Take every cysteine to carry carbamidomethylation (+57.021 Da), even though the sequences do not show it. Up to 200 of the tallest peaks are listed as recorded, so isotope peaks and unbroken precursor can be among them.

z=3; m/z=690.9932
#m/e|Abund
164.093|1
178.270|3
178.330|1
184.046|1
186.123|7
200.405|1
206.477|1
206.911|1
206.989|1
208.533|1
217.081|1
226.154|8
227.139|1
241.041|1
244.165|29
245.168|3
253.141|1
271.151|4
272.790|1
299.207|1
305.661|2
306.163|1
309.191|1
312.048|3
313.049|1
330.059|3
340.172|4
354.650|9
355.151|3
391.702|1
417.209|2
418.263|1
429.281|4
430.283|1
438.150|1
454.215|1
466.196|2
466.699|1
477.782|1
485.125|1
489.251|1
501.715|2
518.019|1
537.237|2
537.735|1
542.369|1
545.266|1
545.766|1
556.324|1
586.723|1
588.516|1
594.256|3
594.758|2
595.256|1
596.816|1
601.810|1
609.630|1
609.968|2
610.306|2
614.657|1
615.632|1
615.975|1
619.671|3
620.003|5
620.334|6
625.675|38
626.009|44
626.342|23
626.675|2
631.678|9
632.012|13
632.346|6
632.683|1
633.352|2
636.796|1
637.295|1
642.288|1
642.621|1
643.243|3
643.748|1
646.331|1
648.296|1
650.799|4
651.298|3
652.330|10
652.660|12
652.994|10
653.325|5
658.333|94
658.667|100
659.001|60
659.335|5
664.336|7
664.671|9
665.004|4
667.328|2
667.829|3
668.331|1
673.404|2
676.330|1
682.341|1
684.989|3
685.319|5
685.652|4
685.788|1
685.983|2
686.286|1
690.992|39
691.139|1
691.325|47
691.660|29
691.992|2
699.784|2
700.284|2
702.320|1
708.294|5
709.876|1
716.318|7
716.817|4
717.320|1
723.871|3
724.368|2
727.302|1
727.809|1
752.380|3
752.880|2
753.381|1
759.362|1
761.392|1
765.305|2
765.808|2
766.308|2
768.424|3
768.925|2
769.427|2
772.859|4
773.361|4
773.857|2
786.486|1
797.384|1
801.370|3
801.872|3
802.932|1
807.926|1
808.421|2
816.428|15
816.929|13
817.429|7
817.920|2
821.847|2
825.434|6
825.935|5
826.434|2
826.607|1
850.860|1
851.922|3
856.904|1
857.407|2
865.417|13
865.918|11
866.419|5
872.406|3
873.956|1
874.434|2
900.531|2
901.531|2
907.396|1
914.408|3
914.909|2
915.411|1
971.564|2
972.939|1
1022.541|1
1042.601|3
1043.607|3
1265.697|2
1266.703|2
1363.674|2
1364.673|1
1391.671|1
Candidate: RNS[Phospho]NRPGS[Phospho]AANIMIGKPK 99%
PTMs: phosphorylation on S3 and phosphorylation on S8 | Calculated monoisotopic mass: 2069.9595 Da | Precursor error: -0.8 ppm | Share of listed intensity explained: 63% | Cleavages seen: 11 of 17 | Observed mass: 2069.958 Da | Stretches of unproven order: R1-N2, N4-R5, P6-S8, G15-K16, P17-K18
Fragment annotation: 186.123 [int. GK], 226.154 [y2-H2O], 227.139 [y2-NH3], 244.165 [y2], 245.168 [y2 isotope], 253.141 [b2-H2O], 271.151 [b2], 299.207 [int. IGK], 305.661 [b5-H3PO4++], 306.163 [b5-H3PO4++ isotope], 340.172 [b3-H3PO4], 354.650 [b5++], 355.151 [b5++ isotope], 429.281 [y4], 430.283 [y4 isotope], 438.150 [b3], 454.215 [b4-H3PO4], 466.196 [b8-H3PO4++], 466.699 [b8-H3PO4++ isotope], 501.715 [b9-H3PO4++], 537.237 [b10-H3PO4++], 537.735 [b10-H3PO4++ isotope], 542.369 [y5], 594.256 [b11-H3PO4++], 594.758 [b11-H3PO4++ isotope], 595.256 [b11-H3PO4++ 2nd isotope], 643.243 [b11++], 643.748 [b11++ isotope], 650.799 [b12-H3PO4++], 651.298 [b12-H3PO4++ isotope], 658.333 [precursor-H3PO4+++], 658.667 [precursor-H3PO4+++ isotope], 659.001 [precursor-H3PO4+++ 2nd isotope], 659.335 [precursor-H3PO4+++ 3rd isotope], 673.404 [y6], 682.341 [y13++], 684.989 [precursor-H2O+++], 685.319 [precursor-NH3+++], 685.652 [precursor-NH3+++ isotope], 685.983 [precursor-NH3+++ 2nd isotope], 690.992 [precursor+++], 691.325 [precursor+++ isotope], 691.660 [precursor+++ 2nd isotope], 691.992 [precursor+++ 3rd isotope], 699.784 [b12++], 700.284 [b12++ isotope], 708.294 [b5], 716.318 [b13-H3PO4++], 716.817 [b13-H3PO4++ isotope], 717.320 [b13-H3PO4++ 2nd isotope], 765.305 [b13++], 765.808 [b13++ isotope], 766.308 [b13++ 2nd isotope], 768.424 [y15-H3PO4++], 768.925 [y15-H3PO4++ isotope], 769.427 [y15-H3PO4++ 2nd isotope], 772.859 [b14-H3PO4++], 773.361 [b14-H3PO4++ isotope], 773.857 [b14-H3PO4++ 2nd isotope], 786.486 [y7], 801.370 [b15-H3PO4++], 801.872 [b15-H3PO4++ isotope], 821.847 [b14++], 851.922 [y16-H3PO4++], 865.417 [b16-H3PO4++], 865.918 [b16-H3PO4++ isotope], 866.419 [b16-H3PO4++ 2nd isotope], 900.531 [y8], 901.531 [y8 isotope], 914.408 [b16++], 914.909 [b16++ isotope], 915.411 [b16++ 2nd isotope], 971.564 [y9], 1042.601 [y10], 1043.607 [y10 isotope], 1265.697 [y13-H3PO4], 1266.703 [y13-H3PO4 isotope], 1363.674 [y13], 1364.673 [y13 isotope]

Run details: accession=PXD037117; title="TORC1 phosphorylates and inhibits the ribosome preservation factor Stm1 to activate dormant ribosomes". Organisms in this study: Saccharomyces cerevisiae and Homo sapiens. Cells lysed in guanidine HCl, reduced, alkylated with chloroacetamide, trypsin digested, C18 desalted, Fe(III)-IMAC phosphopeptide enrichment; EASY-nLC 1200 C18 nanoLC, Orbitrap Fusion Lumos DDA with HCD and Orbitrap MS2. Sample details: extract: phosphopeptides (Fe(III)-IMAC enrichment). The spectra were recorded on Orbitrap Fusion Lumos.